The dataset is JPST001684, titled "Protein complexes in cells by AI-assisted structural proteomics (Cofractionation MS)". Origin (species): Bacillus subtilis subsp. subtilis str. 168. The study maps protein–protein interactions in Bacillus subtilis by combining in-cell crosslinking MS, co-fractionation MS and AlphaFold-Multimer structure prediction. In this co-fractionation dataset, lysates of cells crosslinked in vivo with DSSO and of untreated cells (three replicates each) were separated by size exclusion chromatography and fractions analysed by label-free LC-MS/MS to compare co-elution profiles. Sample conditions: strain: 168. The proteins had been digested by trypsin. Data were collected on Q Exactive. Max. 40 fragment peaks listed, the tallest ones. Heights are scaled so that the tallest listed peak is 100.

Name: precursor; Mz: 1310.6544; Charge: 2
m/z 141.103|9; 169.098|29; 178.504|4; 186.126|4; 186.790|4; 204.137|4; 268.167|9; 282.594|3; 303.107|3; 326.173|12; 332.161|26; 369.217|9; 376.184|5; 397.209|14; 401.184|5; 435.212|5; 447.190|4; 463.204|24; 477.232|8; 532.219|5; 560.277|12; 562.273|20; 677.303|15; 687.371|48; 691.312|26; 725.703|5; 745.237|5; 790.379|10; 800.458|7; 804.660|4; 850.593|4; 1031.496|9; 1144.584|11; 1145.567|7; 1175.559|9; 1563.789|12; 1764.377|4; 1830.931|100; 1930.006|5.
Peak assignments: [(204.14, "y2 +GK"), (376.18, "y4 +GN(+0.98)"), (477.23, "y5 +T"), (687.37, "y7 +PL"), (800.46, "y8 +L"), (1175.56, "y11 +MDE"), (1563.79, "y14 +FIQ"), (1830.93, "y17 +PAV"), (1930.01, "y18 +V"), (326.17, "b3 +DLP"), (397.21, "b4 +A"), (560.28, "b5 +Y"), (691.31, "b6 +M"), (790.38, "b7 +V"), (186.13, "y2-H2O"), (369.22, "a4"), (141.10, "int. PA-CO"), (169.10, "int. PA"), (268.17, "int. VPA"), (332.16, "int. PAY"), (463.20, "int. PAYM"), (562.27, "int. PAYMV")]
Leading candidate: DLPAYMVPAVFIQMDELPLTGN(+0.98)GK
Probability: 98%
PTMs: deamidation on N22
Chemical formula: C119H186N26O36S2
Theoretical neutral mass: 2619.2964 Da
Precursor error: -0.8 ppm
From protein: Surfactin synthase subunit 1 (srfAA, P27206)
Protein positions: 1966-1989
Taxon: Bacillus subtilis
Neutral mass: 2619.294 Da
Order not shown by the fragments: D1-P3, P8-V10, F11-Q13, M14-E16, P18-L19, G21-N22, G23-K24